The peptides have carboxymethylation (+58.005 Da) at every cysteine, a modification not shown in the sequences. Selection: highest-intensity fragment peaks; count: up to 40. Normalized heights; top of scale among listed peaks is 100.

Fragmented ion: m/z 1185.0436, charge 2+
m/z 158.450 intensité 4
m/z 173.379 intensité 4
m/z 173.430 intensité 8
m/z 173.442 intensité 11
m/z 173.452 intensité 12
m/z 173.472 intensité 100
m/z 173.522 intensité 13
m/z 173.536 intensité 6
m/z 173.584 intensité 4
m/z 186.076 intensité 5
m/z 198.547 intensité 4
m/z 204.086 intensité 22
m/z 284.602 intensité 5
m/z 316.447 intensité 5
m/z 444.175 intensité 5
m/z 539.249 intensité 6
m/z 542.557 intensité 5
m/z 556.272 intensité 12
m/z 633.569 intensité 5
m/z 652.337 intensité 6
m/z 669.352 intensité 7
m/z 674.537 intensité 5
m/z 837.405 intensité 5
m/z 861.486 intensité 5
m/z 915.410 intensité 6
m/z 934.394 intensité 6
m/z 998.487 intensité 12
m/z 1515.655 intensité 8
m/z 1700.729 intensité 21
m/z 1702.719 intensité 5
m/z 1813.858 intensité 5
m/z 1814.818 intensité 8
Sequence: VAAENAIGQSDYCEVEDSVLAK
Est. probability: 60%
Assignments:
- b(6)-NH3, 539.249
- b(6), 556.272
- b(7)-NH3, 652.337
- b(7), 669.352
- b(9)-NH3, 837.405
- y(13), 1515.655
- y(15), 1700.729

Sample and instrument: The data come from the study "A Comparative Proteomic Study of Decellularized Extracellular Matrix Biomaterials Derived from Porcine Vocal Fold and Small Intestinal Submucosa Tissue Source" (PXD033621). The sample was obtained from Sus scrofa. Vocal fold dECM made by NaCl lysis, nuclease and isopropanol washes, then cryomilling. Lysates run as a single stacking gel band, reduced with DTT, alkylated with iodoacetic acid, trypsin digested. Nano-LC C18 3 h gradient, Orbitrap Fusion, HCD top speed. The sample: material: vocal fold; treatment: native (not decellularized). enzyme=trypsin. The experiment used Orbitrap Fusion as its mass spectrometer.